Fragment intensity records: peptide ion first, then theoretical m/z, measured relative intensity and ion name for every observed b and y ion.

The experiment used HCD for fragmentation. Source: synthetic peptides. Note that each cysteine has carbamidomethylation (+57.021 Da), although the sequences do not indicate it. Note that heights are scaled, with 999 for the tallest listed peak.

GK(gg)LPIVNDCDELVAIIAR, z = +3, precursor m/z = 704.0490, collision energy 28
543.361:999 <y5>
642.430:889 <y6>
413.251:430 <b3>
849.448:400 <y15^2+>
472.324:380 <y4>
755.514:320 <y7>
359.240:260 <y3>
999.583:240 <y9>
722.456:230 <b6>
623.388:210 <b5>
300.167:140 <b2>
246.156:130 <y2>
694.846:130 <y12^2+>
884.556:120 <y8>
175.119:110 <y1>
1159.614:110 <y10>
678.317:100 <b11^2+>
905.990:100 <y16^2+>
968.514:80 <b17^2+>
1355.626:80 <b11>
734.859:60 <b12^2+>
1274.641:60 <y11>
1388.684:60 <y12>
580.311:50 <y10^2+>
784.393:50 <b13^2+>
819.911:50 <b14^2+>
836.499:50 <b7>
876.453:50 <b15^2+>
1468.710:50 <b12>
744.380:40 <y13^2+>
510.303:30 <b4>

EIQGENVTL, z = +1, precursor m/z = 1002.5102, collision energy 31
770.368:999 <b7>
371.193:885 <b3>
671.299:856 <b6>
557.257:714 <b5>
428.214:685 <b4>
233.150:400 <y2>
243.134:400 <b2>
760.384:200 <y7>

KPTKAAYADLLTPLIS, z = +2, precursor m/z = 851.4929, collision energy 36
429.271:999 <y4>
1273.715:649 <b12>
530.295:559 <b10^2+>
219.134:509 <y2>
685.888:480 <b13^2+>
1059.583:400 <b10>
1172.667:400 <b11>
637.361:310 <b12^2+>
946.499:240 <b9>
586.837:220 <b11^2+>
226.155:210 <b2>
473.753:210 <b9^2+>
760.435:190 <b7>
327.203:160 <b3>
597.372:160 <b6>
742.430:160 <b14^2+>
831.472:140 <b8>
455.298:100 <b4>
526.335:100 <b5>
332.218:50 <y3>
1483.852:40 <b14>

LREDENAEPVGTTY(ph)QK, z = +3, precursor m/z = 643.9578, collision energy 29
957.427:999 <b8>
973.439:789 <y8>
487.223:709 <y8^2+>
777.318:629 <y6>
828.385:470 <b7>
757.348:260 <b6>
876.386:150 <y7>
720.296:120 <y5>
643.305:110 <b5>
414.696:100 <b7^2+>
619.249:90 <y4>
379.177:80 <b6^2+>
479.217:70 <b8^2+>
518.201:70 <y3>
514.262:60 <b4>
527.744:40 <b9^2+>
275.171:30 <y2>
147.113:20 <y1>
270.192:10 <b2>

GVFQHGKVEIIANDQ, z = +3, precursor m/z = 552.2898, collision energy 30
147.076:999 <y1>
548.301:849 <b10^2+>
754.896:430 <b14^2+>
604.843:370 <b11^2+>
262.103:330 <y2>
491.759:240 <b9^2+>
640.362:230 <b12^2+>
1095.595:180 <b10>
697.383:170 <b13^2+>
982.510:140 <b9>
754.399:130 <b7>
569.283:110 <b5>
157.097:60 <b2>
432.224:50 <b4>
853.468:50 <b8>
376.146:40 <y3>
1208.679:40 <b11>
304.166:30 <b3>
377.703:30 <b7^2+>
427.238:30 <b8^2+>
543.793:30 <y10^2+>
447.183:20 <y4>